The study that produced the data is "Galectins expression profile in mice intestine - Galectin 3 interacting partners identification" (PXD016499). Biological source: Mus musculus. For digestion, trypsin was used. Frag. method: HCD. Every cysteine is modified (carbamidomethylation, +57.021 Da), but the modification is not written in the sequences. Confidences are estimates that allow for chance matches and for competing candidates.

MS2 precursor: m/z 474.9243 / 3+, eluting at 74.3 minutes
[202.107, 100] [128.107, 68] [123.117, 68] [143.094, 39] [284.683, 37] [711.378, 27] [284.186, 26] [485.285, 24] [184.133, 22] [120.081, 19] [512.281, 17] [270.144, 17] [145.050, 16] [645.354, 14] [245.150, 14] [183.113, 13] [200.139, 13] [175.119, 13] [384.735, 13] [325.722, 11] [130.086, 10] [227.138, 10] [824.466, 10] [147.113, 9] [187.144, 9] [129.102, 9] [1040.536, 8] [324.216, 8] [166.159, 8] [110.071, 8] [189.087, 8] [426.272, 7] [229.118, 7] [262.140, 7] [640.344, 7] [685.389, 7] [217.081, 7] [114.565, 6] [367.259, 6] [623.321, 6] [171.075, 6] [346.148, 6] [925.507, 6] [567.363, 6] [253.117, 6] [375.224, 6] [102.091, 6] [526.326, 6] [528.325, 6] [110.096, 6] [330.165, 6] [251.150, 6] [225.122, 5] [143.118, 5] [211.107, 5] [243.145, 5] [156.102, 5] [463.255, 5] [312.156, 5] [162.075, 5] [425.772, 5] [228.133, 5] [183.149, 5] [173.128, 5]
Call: (+42.01)-LNLDTLAQHLDK (75%); anything else (25%)
Precursor neutral mass: 1421.751 Da
Assignments: imm H at 110.071 | a1 at 128.107 | y1-H2O at 129.102 | y1-NH3 at 130.086 | y1 at 147.113 | b1 at 156.102 | b2-NH3 at 253.117 | y2 at 262.140 | b2 at 270.144 | LDT-H2O internal at 312.156 | LDT internal at 330.165 | y3 at 375.224 | y8++ at 463.255 | y4 at 512.281 | y5 at 640.344 | y6 at 711.378 | y7 at 824.466 | y8 at 925.507 | y9 at 1040.536